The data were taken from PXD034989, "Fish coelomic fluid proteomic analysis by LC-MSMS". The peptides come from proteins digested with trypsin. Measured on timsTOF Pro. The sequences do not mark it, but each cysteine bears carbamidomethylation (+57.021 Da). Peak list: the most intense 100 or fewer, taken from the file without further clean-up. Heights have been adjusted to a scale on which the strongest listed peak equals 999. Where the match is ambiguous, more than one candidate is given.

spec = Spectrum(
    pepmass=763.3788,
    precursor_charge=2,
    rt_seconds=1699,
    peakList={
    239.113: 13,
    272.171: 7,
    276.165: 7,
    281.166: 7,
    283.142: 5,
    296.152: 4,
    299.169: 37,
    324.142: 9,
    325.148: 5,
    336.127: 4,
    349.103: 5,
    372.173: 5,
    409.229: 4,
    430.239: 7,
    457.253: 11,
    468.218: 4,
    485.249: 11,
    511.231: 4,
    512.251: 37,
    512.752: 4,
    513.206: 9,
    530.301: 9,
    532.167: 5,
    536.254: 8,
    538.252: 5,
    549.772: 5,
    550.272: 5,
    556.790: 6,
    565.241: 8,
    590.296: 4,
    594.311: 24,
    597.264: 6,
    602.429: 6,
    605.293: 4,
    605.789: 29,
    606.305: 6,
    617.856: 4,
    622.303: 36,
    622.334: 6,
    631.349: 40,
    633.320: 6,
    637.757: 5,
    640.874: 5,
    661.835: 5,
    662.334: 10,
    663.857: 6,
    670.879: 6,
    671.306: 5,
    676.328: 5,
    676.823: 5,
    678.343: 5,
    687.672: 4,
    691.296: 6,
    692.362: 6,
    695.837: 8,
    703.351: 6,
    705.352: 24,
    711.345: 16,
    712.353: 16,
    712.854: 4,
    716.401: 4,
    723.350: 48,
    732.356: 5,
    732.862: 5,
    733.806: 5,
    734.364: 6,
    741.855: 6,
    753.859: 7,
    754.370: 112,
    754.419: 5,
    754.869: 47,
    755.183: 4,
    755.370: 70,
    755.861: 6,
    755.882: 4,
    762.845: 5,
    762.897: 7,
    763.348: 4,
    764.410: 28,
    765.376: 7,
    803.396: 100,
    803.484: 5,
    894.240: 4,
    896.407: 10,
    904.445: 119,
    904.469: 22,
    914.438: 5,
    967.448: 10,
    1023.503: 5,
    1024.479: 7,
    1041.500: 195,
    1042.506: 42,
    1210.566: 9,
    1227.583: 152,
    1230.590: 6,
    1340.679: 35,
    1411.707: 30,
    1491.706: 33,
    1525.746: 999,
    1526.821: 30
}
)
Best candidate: NALWHTGDTAGQVR
How sure: very high, 99%
Not ruled out: -
Molecular formula: C65H100N22O21 | Monoisotopic mass: 1524.7433 Da | Backbone bonds with an ion: 9 of 13 | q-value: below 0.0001 | Residues the ladder does not order: G7-D8, A10-V13
Matched peaks: 1525.746 -> parent; 1041.500 -> y10; 1227.583 -> y11; 904.445 -> y9; 754.370 -> parent-H2O++; 803.396 -> y8; 755.370 -> parent-H2O++ iso2; 723.350 -> b6; 754.869 -> parent-H2O++ iso1; 1042.506 -> y10 iso1; 631.349 -> y6; 299.169 -> b3; 512.251 -> y10-H2O++; 622.303 -> b5; 1340.679 -> y12; 1411.707 -> y13; 605.789 -> y11-NH3++; 594.311 -> a5; 705.352 -> b6-H2O; 239.113 -> int(HT); 457.253 -> a4; 485.249 -> b4; 324.142 -> int(WH); 530.301 -> y5; 1210.566 -> y11-NH3; 1024.479 -> y10-NH3; 676.328 -> b13++; 325.148 -> int(WH) iso1; 661.835 -> y12-H2O++; 1023.503 -> y10-H2O; 512.752 -> y10-H2O++ iso1; 605.293 -> y11-H2O++; 296.152 -> int(WH-CO); 468.218 -> b4-NH3